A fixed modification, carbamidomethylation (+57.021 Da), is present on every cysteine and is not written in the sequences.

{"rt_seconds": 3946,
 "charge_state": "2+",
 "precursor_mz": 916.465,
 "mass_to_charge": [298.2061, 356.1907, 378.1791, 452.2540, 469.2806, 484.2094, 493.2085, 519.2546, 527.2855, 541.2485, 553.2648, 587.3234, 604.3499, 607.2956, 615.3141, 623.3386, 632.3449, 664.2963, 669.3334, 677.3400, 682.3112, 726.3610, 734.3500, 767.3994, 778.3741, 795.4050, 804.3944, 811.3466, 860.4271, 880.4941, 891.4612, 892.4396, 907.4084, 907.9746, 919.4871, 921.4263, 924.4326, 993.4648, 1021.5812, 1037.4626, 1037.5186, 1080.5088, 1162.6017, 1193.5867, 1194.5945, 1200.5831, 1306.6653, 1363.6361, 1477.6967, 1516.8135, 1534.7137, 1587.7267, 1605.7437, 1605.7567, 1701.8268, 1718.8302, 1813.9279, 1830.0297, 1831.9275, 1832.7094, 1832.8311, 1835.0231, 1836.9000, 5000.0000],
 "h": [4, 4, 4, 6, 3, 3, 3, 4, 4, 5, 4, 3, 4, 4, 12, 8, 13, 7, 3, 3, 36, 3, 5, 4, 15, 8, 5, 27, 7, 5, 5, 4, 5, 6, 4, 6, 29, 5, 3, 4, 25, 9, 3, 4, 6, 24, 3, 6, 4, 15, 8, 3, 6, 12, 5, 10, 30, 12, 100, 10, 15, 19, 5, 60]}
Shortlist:
* ILAGNYYLLEENYEK - 99%
Formula: C85H126N18O27
Monoisotopic mass: 1830.9040 Da
Share of listed intensity explained: 54%
Cleavages seen: 11 of 14
Fragment matches: y4 553.2648, y5 682.3112, y6 811.3466, y7 924.4326, y8 1037.5186, y8 2+ 519.2546, y9 1200.5831, y10 1363.6361, y11 1477.6967, y12 1534.7137, y13 1605.7437, y14 1718.8302, b5 469.2806, b6 632.3449, b7 795.4050, b9 1021.5812, y5-H2O 664.2963, y7-NH3 907.4084, y13-H2O 1587.7267, y14-NH3 1701.8268, b5-NH3 452.2540, b6-NH3 615.3141, b7-NH3 778.3741, b8-NH3 891.4612, a6 604.3499, prec 1831.9275

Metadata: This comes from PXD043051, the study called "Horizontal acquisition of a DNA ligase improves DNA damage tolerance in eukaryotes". Sample organism: Adineta vaga. Sample details: material: whole animal soluble protein extract. The peptides result from digestion with trypsin. Acquired on timsTOF Pro.